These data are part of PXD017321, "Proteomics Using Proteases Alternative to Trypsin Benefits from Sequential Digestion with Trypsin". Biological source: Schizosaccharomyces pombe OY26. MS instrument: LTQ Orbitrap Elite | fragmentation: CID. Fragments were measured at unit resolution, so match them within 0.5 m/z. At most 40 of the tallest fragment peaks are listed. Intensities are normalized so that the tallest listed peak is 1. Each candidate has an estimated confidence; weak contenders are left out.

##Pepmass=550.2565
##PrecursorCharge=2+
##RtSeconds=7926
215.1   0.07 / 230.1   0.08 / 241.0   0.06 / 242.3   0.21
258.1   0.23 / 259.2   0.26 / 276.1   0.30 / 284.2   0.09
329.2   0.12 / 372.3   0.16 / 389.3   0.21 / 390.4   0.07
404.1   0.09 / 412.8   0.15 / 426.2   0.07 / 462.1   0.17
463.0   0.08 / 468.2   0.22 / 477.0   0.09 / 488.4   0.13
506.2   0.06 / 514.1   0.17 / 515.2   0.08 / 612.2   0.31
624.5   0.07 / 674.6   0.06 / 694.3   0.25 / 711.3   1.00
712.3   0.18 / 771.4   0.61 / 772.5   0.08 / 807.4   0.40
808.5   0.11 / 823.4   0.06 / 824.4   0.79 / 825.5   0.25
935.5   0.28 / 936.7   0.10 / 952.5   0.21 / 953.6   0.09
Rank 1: [Acetyl]-GDNPWVLQE
Reliability: very strong
Modifications: acetylation on the N-terminus | Mass error: +0.2 ppm | Explained intensity: 75% | Cleavages seen: 7 of 8 | Protein's organism: Schizosaccharomyces pombe | Residues whose order the peaks leave open: G1-D2
Peak identities: 711.3 b6, 824.4 b7, 771.4 y6, 807.4 b7-17, 612.2 b5, 276.1 y2, 935.5 b8-17, 259.2 y2-17, 825.5 b7 iso1, 694.3 b6-17, 258.1 y2-18, 952.5 b8, 389.3 y3, 712.3 b6 iso1, 488.4 y4, 329.2 b3, 808.5 b7-17 iso1, 953.6 b8 iso1, 772.5 y6 iso1, 215.1 b2, 390.4 y3 iso1, 426.2 b4